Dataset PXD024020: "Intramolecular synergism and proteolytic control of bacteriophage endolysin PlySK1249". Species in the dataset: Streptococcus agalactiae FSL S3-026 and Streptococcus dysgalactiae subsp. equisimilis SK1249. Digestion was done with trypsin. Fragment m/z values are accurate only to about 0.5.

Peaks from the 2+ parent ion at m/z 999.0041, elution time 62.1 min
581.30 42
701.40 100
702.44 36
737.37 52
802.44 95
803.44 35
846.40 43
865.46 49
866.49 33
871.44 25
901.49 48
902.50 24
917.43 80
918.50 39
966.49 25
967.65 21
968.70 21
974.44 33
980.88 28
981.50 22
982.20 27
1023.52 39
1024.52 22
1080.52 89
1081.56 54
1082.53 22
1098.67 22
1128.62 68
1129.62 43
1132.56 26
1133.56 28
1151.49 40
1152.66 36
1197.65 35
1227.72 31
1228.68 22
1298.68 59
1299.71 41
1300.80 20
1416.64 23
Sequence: GADIVYQVAGGTGAGVFSEAK
Estimated probability: 0.90
Modifications: none; Calculated monoisotopic mass: 1995.9902 Da; Mass error: +1.7 ppm; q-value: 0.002; Neutral mass: 1995.994 Da; Specificity: one end was not made by the enzyme; Residues whose order the peaks leave open: G1-V8, G13-A14, G15-V16, F17-K21
What each peak is:
581.30 42 y5
701.40 100 n/a
702.44 36 n/a
737.37 52 y7
802.44 95 n/a
803.44 35 n/a
846.40 43 b8
865.46 49 y9
866.49 33 y9 isotope
871.44 25 n/a
901.49 48 n/a
902.50 24 n/a
917.43 80 b9
918.50 39 b9 isotope
966.49 25 y10
967.65 21 n/a
968.70 21 n/a
974.44 33 b10
980.88 28 n/a
981.50 22 n/a
982.20 27 n/a
1023.52 39 y11
1024.52 22 y11 isotope
1080.52 89 y12
1081.56 54 y12 isotope
1082.53 22 n/a
1098.67 22 n/a
1128.62 68 n/a
1129.62 43 n/a
1132.56 26 b12
1133.56 28 y13-H2O
1151.49 40 y13
1152.66 36 y13 isotope
1197.65 35 n/a
1227.72 31 n/a
1228.68 22 n/a
1298.68 59 n/a
1299.71 41 n/a
1300.80 20 n/a
1416.64 23 b16